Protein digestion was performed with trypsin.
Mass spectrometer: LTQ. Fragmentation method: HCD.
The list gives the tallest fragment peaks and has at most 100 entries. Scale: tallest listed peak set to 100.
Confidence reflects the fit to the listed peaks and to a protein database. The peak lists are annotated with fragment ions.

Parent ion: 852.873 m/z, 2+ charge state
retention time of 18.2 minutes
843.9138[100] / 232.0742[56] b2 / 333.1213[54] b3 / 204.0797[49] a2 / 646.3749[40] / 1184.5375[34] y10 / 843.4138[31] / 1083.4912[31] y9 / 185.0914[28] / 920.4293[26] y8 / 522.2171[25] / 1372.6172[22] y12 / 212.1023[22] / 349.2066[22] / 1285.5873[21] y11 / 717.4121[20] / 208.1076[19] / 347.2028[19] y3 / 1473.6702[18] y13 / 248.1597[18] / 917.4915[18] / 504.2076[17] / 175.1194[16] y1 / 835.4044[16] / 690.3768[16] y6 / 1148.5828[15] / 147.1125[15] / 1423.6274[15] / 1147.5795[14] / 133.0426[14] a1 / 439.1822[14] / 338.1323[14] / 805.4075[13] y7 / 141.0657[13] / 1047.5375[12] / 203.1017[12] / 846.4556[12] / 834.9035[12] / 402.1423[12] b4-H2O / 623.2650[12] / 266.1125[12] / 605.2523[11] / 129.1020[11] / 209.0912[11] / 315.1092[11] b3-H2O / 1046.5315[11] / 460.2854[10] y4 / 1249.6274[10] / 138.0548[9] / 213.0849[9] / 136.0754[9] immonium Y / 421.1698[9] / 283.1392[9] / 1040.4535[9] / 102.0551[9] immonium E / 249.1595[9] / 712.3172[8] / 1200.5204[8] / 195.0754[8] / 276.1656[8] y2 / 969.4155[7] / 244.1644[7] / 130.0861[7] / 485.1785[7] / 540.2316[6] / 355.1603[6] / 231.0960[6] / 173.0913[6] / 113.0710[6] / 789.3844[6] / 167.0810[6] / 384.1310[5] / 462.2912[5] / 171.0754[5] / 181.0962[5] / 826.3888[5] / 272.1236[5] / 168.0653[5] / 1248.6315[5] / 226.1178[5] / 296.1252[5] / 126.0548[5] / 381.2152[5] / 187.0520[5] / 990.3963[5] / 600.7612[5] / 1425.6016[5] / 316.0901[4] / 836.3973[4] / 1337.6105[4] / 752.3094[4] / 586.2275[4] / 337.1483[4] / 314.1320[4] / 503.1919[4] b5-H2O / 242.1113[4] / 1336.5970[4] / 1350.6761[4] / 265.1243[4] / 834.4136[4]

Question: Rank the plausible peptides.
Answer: C(cam)ATSTTYDDTEIATR (0.99)

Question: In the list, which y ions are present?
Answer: y1, y2, y3, y4, y6, y7, y8, y9, y10, y11, y12 and y13.